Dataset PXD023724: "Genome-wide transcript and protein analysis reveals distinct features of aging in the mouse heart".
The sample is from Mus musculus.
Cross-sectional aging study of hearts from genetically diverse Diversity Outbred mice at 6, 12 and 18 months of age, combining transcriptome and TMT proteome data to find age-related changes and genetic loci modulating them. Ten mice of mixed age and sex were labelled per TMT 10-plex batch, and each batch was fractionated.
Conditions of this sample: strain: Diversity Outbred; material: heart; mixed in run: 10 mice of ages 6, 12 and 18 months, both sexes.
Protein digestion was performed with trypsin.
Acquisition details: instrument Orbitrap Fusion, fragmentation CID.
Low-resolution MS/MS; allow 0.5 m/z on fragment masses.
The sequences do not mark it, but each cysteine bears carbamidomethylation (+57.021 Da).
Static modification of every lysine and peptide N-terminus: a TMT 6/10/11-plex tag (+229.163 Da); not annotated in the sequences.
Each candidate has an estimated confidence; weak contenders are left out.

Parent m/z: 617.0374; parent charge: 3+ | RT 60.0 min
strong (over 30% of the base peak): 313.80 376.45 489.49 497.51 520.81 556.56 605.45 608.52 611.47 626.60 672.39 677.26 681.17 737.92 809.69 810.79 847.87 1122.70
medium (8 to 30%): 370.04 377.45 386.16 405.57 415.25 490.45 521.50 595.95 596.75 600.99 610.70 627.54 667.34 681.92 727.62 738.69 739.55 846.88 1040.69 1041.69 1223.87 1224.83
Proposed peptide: PAVIQAPSETHIK
Confidence in the match: 99%
Calculated mass: 1848.0875 Da
Precursor error: +1.6 ppm
From protein: Titin (Ttn, A2ASS6)
Taxon: Mus musculus
What each peak is:
376.45: y1
489.49: y2
626.60: y3
313.80: y3++
727.62: y4
1040.69: y7
520.81: y7++
556.56: y8++
677.26: y10++
610.70: b4
370.04: b5++
809.69: b6
405.57: b6++
1122.70: b9
1223.87: b10
681.17: b11++
608.52: y3-H2O
497.51: b3 or b8++
611.47: parent-H2O+++
377.45: y1 isotope
490.45: y2 isotope
627.54: y3 isotope
810.79: b6 isotope
1041.69: y7 isotope